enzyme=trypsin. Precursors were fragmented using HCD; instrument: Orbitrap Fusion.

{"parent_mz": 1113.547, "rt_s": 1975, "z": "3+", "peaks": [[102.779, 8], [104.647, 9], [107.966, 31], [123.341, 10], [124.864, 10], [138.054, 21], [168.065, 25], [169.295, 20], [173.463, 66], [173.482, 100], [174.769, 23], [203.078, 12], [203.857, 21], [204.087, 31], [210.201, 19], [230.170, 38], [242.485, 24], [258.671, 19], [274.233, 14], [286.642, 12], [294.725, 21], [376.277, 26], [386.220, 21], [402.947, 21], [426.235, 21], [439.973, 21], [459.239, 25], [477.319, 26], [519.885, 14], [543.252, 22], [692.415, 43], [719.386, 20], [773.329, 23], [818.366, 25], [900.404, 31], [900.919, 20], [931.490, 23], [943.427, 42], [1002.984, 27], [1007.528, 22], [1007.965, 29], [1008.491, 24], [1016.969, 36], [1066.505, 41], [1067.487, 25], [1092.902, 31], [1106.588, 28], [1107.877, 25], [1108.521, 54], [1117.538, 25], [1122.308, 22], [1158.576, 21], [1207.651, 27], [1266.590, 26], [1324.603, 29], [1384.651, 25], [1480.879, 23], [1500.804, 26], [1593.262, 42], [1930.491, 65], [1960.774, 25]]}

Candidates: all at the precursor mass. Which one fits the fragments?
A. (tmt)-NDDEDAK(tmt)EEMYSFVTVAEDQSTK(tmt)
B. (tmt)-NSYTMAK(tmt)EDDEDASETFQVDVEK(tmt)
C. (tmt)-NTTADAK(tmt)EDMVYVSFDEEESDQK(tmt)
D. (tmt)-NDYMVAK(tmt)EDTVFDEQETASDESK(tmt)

A = (tmt)-NDDEDAK(tmt)EEMYSFVTVAEDQSTK(tmt). Compare the matched b and y ions: 12 for A, 1 for B, 1 for C and 2 for D.

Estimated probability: 0.99
Labelled peaks: 1108.52 [b15-NH3++], 692.42 [y4], 943.43 [b12++], 1066.51 [b14++], 230.17 [cleaved tag], 1016.97 [b13++], 1007.97 [b13-H2O++], 1106.59 [y8], 1207.65 [y9], 376.28 [y1], 1266.59 [b18++], 477.32 [y2], 818.37 [b10++], 459.24 [b2], 1107.88 [prec-NH3+++], 1007.53 [y7]